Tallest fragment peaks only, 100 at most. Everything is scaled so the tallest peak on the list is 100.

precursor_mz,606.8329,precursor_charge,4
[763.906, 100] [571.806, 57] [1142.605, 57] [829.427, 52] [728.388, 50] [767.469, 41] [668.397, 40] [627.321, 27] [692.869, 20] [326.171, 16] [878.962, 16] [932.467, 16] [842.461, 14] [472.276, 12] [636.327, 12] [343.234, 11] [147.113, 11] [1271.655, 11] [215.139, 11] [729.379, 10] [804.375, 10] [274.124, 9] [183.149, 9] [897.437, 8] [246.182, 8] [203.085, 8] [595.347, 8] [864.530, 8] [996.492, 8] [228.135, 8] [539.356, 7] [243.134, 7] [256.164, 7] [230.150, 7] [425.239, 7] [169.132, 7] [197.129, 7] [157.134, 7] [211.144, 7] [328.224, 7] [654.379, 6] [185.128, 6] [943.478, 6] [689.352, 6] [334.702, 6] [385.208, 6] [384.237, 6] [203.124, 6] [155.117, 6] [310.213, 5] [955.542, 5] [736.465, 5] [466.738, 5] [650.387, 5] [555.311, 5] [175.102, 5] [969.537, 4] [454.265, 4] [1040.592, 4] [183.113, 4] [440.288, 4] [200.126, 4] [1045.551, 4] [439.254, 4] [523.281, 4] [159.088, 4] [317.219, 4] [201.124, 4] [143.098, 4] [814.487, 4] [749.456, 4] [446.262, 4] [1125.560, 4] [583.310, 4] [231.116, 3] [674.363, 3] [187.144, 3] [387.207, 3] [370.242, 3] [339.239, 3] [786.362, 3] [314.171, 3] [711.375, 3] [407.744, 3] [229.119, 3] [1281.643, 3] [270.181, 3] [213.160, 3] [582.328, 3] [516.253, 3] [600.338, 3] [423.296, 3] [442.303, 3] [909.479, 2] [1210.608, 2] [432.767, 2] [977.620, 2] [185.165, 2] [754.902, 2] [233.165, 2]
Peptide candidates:
- TKIPVEVMAALEPIKDNEEAVK, 0.99
Elemental formula: C107H182N26O35S
Precursor error: +1.8 ppm
Residues the ladder does not order: T1-K2, N17-E18
Interpreted peaks:
y1	147.113
internal-AL-28	157.134
internal-PV-28	169.132
internal-IP-28	183.149
internal-AL	185.128
internal-PV	197.129
internal-VE-28	201.124
internal-MA	203.085
internal-IP	211.144
internal-LE-28	215.139
internal-VE	229.119
b2	230.150
internal-VM	231.116
internal-LE	243.134
y2	246.182
internal-AAL	256.164
b5(2+)	270.181
internal-MAA	274.124
internal-IPV	310.213
internal-ALE	314.171
y3	317.219
internal-PVE	326.171
b6(2+)	334.702
internal-KIP	339.239
b3	343.234
b7(2+)	384.237
internal-AALE	385.208
internal-MAAL	387.207
internal-PVEV	425.239
internal-IPVE	439.254
b4	440.288
y4	446.262
internal-PIKD	454.265
y8(2+)	466.738
y9(2+)	523.281
b5	539.356
y10(2+)	571.806
y11-18(2+)	627.321
y11(2+)	636.327
b6-18	650.387
b6	668.397
y6	689.352
y12(2+)	692.869
y13(2+)	728.388
b7-18	749.456
y14-18(2+)	754.902
y14(2+)	763.906
b7	767.469
y7-18	786.362
y7	804.375
y15(2+)	829.427
y16(2+)	878.962
y8	932.467
y17(2+)	943.478
b9	969.537
y9	1045.551
y10	1142.605
y11	1271.655

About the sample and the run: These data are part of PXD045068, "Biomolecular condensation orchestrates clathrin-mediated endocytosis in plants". This one is from Arabidopsis thaliana. Recorded for this sample: strain: PSB-D; material: cell suspension culture. Proteins were digested with trypsin. MS instrument: Q Exactive.